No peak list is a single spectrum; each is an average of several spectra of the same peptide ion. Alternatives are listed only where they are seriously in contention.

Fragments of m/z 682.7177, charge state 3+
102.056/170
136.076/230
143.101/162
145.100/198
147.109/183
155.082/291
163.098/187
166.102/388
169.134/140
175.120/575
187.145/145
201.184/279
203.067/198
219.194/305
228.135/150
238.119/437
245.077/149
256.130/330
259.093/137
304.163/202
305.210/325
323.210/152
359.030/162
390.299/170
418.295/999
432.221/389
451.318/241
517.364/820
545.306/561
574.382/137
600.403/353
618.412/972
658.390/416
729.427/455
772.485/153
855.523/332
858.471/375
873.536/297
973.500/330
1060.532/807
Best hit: [iTRAQ8plex]-IVTPGTISDEALLQER [confident, 99%]
Modified residues: an iTRAQ 8-plex tag on the N-terminus | Theoretical neutral mass: 2045.1311 Da | Share of listed intensity explained: 76% | Backbone bonds with an ion: 14 of 15 | Protein: DNA mismatch repair protein MutS (mutS, P23909) | Residues: 113-128 | Residues the ladder does not order: P4-G5
Matched peaks:
175.120,y1
304.163,y2
432.221,y3
545.306,y4
658.390,y5
729.427,y6
858.471,y7
973.500,y8
1060.532,y9
418.295,b1
517.364,b2
618.412,b3
772.485,b5
873.536,b6
600.403,b3-H2O
855.523,b6-H2O
390.299,a1
155.082,int. PG
203.067,int. SD
238.119,int. TPG-H2O
245.077,int. DE
256.130,int. TPG
102.056,immonium E
305.210,whole tag

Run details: The sample analysed here came from Escherichia coli. Peptide fragmentation: HCD.